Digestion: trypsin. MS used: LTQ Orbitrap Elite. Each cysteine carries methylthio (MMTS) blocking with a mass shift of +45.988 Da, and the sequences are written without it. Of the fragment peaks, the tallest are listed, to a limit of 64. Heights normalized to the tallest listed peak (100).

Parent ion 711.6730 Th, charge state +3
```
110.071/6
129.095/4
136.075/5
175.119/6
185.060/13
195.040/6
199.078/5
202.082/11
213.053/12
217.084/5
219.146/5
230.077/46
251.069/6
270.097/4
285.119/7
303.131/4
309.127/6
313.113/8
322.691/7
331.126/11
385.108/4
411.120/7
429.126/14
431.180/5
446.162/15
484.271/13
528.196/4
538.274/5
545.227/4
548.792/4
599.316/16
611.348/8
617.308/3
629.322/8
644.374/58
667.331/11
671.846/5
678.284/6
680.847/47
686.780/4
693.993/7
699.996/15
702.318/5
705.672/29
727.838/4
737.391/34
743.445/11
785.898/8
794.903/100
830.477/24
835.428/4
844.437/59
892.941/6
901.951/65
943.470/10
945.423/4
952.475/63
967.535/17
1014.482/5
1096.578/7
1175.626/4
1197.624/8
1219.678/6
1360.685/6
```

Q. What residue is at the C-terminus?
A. It is arginine (R).

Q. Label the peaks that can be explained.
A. 794.903: y14²⁺, 901.951: y16²⁺, 952.475: y17²⁺, 844.437: y15²⁺, 644.374: y6, 680.847: y12²⁺, 230.077: b2, 737.391: y13²⁺, 705.672: precursor-H2O³⁺, 830.477: y8, 967.535: y9, 599.316: y11²⁺, 429.126: b4-NH3, 484.271: y9²⁺, 213.053: b2-NH3, 331.126: b3, 202.082: a2, 743.445: y7, 943.470: y17-H2O²⁺, 1197.624: y11, 313.113: b3-H2O, 785.898: y14-H2O²⁺, 322.691: y6²⁺, 1096.578: y10, 110.071: imm(H), 1360.685: y12, 892.941: y16-H2O²⁺, 175.119: y1, 217.084: TD internal, 431.180: TDVD internal, 671.846: y12-H2O²⁺, 136.075: imm(Y), 528.196: b5-NH3, 545.227: b5, 303.131: a3, 835.428: y15-H2O²⁺, 548.792: y10²⁺

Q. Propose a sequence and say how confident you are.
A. DNTDVDIYTEHSVPTTVAR (prob. 99%)

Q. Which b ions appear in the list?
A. b2, b3 and b5.

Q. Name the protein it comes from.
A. WD_REPEATS_REGION domain-containing protein (HPBE_LOCUS19739, A0A183GC65), residues 53 to 71.